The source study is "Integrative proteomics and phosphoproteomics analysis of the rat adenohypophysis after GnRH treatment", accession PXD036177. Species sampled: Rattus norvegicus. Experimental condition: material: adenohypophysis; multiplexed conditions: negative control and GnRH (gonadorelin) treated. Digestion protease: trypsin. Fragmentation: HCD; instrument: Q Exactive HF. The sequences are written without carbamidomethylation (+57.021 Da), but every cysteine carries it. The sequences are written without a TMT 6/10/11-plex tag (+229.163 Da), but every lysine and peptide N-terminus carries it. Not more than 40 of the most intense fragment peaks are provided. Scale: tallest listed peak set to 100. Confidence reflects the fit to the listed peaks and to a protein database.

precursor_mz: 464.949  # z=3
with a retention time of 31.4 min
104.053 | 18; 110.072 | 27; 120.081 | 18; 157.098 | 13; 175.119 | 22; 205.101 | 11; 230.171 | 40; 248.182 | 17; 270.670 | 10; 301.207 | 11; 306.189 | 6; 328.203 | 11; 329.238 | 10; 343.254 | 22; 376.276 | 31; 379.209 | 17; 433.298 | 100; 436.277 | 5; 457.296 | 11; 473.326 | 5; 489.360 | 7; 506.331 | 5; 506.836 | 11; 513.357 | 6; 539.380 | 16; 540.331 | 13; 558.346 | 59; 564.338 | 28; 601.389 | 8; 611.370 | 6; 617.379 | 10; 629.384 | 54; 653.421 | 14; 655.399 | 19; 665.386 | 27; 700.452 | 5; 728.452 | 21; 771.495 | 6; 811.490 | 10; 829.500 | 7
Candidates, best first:
1) VQTAVTMGK, 99%
Modified residues: only the fixed ones
Formula: C55[13C]8H111N13[15N]2O17S
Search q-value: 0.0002
Neutral mass: 1391.825 Da
Interpreted peaks: 433.30 y2; 558.35 b3; 629.38 b4; 230.17 tag ion; 376.28 y1; 564.34 y3; 665.39 y4; 728.45 b5; 104.05 imm. M; 540.33 b3-H2O; 457.30 b2; 811.49 b6-H2O; 329.24 b1; 601.39 a4; 829.50 b6; 611.37 b4-H2O; 700.45 a5